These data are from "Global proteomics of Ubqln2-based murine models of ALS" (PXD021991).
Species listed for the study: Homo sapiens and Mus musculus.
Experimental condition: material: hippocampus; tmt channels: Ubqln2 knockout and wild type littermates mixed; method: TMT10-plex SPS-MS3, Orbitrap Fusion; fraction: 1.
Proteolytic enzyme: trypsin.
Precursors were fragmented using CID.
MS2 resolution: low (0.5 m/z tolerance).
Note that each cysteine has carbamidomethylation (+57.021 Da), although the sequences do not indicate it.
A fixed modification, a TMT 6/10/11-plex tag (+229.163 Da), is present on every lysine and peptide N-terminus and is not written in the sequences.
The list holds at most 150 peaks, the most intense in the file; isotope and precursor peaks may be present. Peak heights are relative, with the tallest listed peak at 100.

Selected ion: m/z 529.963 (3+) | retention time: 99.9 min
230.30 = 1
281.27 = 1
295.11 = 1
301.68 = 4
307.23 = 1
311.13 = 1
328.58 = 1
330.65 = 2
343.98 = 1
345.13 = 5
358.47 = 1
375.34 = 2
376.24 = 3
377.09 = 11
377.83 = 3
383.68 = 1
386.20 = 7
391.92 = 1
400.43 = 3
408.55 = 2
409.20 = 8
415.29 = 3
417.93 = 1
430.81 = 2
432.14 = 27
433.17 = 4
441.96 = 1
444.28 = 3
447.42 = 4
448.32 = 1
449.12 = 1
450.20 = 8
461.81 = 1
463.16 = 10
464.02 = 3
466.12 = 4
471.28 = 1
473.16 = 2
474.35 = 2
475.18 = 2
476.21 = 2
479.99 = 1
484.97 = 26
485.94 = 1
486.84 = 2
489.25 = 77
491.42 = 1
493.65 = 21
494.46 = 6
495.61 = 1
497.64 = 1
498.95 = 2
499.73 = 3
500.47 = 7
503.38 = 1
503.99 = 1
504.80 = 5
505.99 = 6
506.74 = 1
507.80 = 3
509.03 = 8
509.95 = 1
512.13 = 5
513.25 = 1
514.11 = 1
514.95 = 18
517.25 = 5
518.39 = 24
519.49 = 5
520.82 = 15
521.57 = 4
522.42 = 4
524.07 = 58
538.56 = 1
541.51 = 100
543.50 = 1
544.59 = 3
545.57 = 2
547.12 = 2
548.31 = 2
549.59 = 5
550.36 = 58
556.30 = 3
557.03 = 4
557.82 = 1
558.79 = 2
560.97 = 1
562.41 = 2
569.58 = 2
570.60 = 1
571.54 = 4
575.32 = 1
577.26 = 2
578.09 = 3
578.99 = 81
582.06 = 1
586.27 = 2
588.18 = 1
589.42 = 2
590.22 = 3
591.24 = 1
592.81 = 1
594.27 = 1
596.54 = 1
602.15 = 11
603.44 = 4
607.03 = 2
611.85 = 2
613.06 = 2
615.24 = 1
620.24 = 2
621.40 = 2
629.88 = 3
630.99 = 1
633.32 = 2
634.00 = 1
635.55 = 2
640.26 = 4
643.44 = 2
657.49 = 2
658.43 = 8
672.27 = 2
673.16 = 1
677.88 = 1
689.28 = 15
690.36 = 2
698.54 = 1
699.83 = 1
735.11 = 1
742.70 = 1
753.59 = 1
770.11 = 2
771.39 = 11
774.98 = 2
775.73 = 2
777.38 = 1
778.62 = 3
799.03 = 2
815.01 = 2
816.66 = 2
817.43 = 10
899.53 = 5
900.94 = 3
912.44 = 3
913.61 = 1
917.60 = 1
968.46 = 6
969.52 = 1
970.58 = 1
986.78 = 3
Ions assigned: 345.13 y(6) 2+ | 409.20 y(7) 2+ | 432.14 y(3) | 433.17 y(3) isotope | 450.20 b(6) 2+ | 484.97 b(7)-H2O 2+ | 489.25 y(4) | 493.65 b(7) 2+ | 524.07 prec-H2O 3+ | 541.51 b(8)-H2O 2+ | 550.36 b(8) 2+ | 578.99 b(9) 2+ | 602.15 y(5) | 658.43 b(4) | 689.28 y(6) | 690.36 y(6) isotope | 771.39 b(5) | 817.43 y(7) | 899.53 b(6)
Leading candidate: LDISIQSLGPCR
Confidence in the match: 99%
Other candidates: none
Modifications: only the fixed ones
Elemental formula: C65[13C]4H119N18[15N]O21S
Monoisotopic mass: 1586.8653 Da
Explained intensity: 60%
Protein: Agrin (Agrn, A2ASQ1)
Taxon: Mus musculus